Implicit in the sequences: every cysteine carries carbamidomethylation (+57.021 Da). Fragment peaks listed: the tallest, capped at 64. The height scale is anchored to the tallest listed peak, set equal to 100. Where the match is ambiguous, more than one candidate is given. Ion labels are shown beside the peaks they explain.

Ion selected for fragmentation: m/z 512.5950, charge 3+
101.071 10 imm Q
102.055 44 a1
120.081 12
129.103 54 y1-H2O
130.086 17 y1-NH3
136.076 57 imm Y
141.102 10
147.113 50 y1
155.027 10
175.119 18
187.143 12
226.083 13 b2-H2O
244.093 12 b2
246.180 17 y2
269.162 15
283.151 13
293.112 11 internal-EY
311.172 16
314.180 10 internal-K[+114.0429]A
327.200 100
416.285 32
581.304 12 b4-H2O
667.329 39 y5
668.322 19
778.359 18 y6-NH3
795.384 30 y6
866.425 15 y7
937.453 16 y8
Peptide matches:
  ENLK[+114.0429]AAQEEYVK - 99%
PTMs: a diglycine remnant of ubiquitin on K4
Formula: C66H106N18O24
Cleavages seen: 7 of 11
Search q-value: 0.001
Protein: Fructose-bisphosphate aldolase A (ALDOA, P04075)
Precursor neutral mass: 1534.763 Da

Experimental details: The biological source of the sample is Homo sapiens. Recorded for this sample: strain: HCT116; material: cells; health: colon carcinoma; treatment: untreated; dose: 0 M; time: 0 min; extract: di-Gly peptide enrichment of TUBE-captured ubiquitylated proteins. Protease used: trypsin. The mass spectrometer used for acquisition was Q Exactive.